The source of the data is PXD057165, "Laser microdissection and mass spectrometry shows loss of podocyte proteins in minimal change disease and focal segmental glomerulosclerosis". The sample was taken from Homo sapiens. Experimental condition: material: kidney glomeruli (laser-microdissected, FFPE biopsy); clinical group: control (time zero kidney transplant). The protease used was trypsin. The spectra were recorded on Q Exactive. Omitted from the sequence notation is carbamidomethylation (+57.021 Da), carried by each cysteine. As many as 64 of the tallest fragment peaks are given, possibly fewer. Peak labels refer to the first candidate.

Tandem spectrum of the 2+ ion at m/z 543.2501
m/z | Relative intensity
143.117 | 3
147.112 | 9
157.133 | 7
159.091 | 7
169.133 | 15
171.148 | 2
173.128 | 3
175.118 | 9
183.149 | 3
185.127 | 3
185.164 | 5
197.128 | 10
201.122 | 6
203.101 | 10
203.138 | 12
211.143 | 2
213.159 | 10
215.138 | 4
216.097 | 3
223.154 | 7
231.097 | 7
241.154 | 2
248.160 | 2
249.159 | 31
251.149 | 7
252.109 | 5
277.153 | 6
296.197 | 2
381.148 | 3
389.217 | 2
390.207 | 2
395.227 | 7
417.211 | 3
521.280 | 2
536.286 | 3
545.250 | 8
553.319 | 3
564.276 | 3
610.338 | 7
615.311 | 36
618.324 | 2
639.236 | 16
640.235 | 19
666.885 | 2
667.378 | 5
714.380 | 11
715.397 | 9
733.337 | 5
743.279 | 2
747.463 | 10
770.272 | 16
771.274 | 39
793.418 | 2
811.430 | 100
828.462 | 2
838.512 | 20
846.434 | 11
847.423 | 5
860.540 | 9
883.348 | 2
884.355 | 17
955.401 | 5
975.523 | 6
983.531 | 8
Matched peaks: 203.138 -> y2 +AL; 252.109 -> b2 +NH; 381.148 -> b3 +E; 639.236 -> b5 +EE; 770.272 -> b6 +M; 883.348 -> b7 +L; 185.127 -> y2-18
Possible sequences:
#1 NHEEEMLAL | 55%
Precursor neutral mass: 1084.486 Da